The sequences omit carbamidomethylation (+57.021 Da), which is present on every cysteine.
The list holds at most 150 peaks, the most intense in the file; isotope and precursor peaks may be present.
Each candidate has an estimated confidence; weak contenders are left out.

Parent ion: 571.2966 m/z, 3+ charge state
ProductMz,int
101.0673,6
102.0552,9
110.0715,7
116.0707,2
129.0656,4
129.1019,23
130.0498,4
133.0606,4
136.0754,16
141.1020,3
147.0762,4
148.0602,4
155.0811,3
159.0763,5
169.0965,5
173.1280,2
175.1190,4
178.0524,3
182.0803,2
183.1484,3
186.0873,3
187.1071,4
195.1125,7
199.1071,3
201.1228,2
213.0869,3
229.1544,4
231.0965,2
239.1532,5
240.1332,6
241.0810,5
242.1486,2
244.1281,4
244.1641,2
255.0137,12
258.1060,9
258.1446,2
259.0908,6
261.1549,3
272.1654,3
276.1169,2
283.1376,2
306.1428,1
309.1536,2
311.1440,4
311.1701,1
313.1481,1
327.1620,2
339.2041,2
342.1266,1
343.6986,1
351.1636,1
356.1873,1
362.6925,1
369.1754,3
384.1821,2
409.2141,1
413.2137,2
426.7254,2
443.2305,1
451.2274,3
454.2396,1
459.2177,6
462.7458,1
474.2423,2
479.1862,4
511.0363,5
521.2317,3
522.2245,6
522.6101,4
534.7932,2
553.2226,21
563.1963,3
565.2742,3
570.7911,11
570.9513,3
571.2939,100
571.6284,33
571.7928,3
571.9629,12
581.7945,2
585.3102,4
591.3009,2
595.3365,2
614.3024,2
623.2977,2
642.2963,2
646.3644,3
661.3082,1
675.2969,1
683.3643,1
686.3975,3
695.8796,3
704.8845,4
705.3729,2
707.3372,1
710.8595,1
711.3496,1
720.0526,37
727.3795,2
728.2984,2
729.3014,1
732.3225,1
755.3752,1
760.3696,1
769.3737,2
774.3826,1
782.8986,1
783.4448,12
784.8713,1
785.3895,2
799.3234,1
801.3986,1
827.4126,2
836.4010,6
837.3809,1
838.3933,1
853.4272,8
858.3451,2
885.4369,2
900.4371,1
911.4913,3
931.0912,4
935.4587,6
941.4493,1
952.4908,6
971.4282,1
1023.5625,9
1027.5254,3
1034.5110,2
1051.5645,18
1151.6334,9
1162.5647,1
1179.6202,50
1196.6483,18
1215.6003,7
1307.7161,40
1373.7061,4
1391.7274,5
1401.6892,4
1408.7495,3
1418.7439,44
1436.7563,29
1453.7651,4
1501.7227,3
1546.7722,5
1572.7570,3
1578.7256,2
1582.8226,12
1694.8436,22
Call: GGARPREEVVQKEQE (prob. 0.99)
Modifications: none | Molecular formula: C70H118N24O26 | Theoretical neutral mass: 1710.8649 Da | Intensity explained: 46% | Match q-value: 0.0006 | Neutral mass: 1710.868 Da | Order taken from the database: G1-A3, R4-R6
Interpreted peaks: 148.0602 (y1) | 276.1169 (y2) | 661.3082 (y5) | 186.0873 (b3) | 595.3365 (b6) | 362.6925 (b7 2+) | 853.4272 (b8) | 952.4908 (b9) | 1051.5645 (b10) | 1179.6202 (b11) | 1307.7161 (b12) | 1436.7563 (b13) | 130.0498 (y1-H2O) | 258.1060 (y2-H2O) | 259.0908 (y2-NH3) | 755.3752 (y12-NH3 2+) | 836.4010 (b8-NH3) | 935.4587 (b9-NH3) | 581.7945 (b11-NH3 2+) | 1418.7439 (b13-H2O) | 1023.5625 (a10) | 1151.6334 (a11) | 571.2939 (precursor 3+) | 102.0552 (imm. E) | 571.6284 (precursor 3+ 13C) | 571.9629 (precursor 3+ 13C2)

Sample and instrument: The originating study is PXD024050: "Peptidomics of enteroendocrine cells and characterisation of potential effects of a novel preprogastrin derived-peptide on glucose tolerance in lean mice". Taxon: Mus musculus. The peptides were not produced by a protease digestion step. The instrument was Q Exactive.